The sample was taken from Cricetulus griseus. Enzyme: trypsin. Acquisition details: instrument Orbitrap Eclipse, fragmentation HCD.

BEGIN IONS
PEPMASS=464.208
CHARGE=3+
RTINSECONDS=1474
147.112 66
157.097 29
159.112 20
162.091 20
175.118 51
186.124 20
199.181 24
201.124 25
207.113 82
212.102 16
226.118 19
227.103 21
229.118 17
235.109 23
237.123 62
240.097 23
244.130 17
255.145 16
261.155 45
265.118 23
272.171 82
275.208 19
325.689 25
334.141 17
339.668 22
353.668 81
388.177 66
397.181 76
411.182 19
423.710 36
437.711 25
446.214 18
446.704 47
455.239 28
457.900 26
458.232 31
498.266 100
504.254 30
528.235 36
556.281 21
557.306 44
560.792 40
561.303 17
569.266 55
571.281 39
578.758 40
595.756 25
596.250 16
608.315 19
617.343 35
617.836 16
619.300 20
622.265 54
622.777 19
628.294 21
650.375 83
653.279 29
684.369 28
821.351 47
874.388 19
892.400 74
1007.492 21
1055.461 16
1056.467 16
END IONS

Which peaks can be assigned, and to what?
  147.112 y1 +K
  261.155 y2 +N
  619.300 y5 +KDD
  411.182 y7^2 +SD
  892.400 y8 +A
  446.704 y8^2
  1055.461 y9 +Y
  528.235 y9^2
  578.758 y10^2 +T
  235.109 b2 +FS
  244.130 y2-NH3
  874.388 y8-H2O
  207.113 a2
  1056.467 y9 13C

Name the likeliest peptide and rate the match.
FSTYASDKDDNK - high, 99%